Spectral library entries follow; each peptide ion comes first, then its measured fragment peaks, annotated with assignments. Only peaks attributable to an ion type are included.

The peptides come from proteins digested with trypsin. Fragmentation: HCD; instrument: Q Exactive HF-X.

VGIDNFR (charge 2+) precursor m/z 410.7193
[86.097:100] imm L/I,
[72.081:46] imm V,
[551.257:34] y4,
[436.230:15] y3,
[129.102:14] a2,
[120.081:12] imm F,
[157.097:9] b2,
[721.366:7] y6,
[143.118:6] int GI-28,
[175.119:6] y1,
[664.344:3] y5,
[534.235:3] y4-17,
[171.112:2] int GI,
[201.122:2] int ID-28,
[87.056:2] imm N,
[332.675:2] y5^2+,
[229.117:1] int ID,
[533.245:1] y4-18,
[112.087:1] imm R-17
Estimated confidence: probable

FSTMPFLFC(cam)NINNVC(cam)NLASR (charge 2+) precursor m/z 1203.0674
[1581.727:100] y13,
[1938.939:93] y16,
[1434.657:86] y12,
[318.145:71] b3-18,
[1047.503:66] y9,
[720.345:49] y6,
[245.128:36] y2-17,
[1274.629:35] y11,
[1694.814:33] y14,
[969.971:32] y16^2+,
[358.212:31] int PFL,
[336.155:29] b3,
[933.456:25] y8,
[1160.581:25] y10,
[333.187:23] y3,
[262.151:21] y2,
[819.419:16] y7,
[1841.884:15] y15,
[505.281:14] int PFLF,
[560.318:12] y5,
[1921.907:12] y16-17,
[175.119:10] y1,
[217.097:10] b2-18,
[1564.717:10] y13-17,
[446.272:9] y4,
[961.458:8] y16-17^2+,
[779.361:8] int PFLFC(cam)N,
[1417.633:8] y12-17,
[489.252:7] int MPFL,
[806.400:7] b7-18,
[261.159:6] int FL,
[449.186:6] b4-18,
[421.190:5] int LFC(cam),
[824.403:4] b7,
[546.239:4] b5-18,
[1030.483:4] y9-17,
[467.203:4] b4
Estimated confidence: confident

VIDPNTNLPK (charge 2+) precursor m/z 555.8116
[185.165:100] a2,
[86.097:74] imm L/I,
[783.434:47] y7,
[213.159:33] b2,
[898.458:28] y8,
[392.221:22] y7^2+,
[244.165:13] y2,
[328.187:13] b3,
[540.277:11] int PNTNL,
[147.113:8] y1,
[129.102:7] y1-18,
[84.081:7] imm K-17,
[229.118:6] int ID,
[427.194:6] int PNTN,
[686.378:6] y6,
[201.123:6] int ID-28,
[216.098:5] int NT,
[383.708:4] y7-17^2+,
[212.103:4] int PN,
[572.339:4] y5,
[313.150:4] int PNT,
[87.056:4] imm N,
[449.734:3] y8^2+,
[428.178:3] int DPNT,
[1011.554:3] y9,
[226.155:3] y2-18,
[766.413:3] y7-17,
[357.249:3] y3,
[130.086:3] y1-17,
[881.436:3] y8-17
Estimated confidence: confident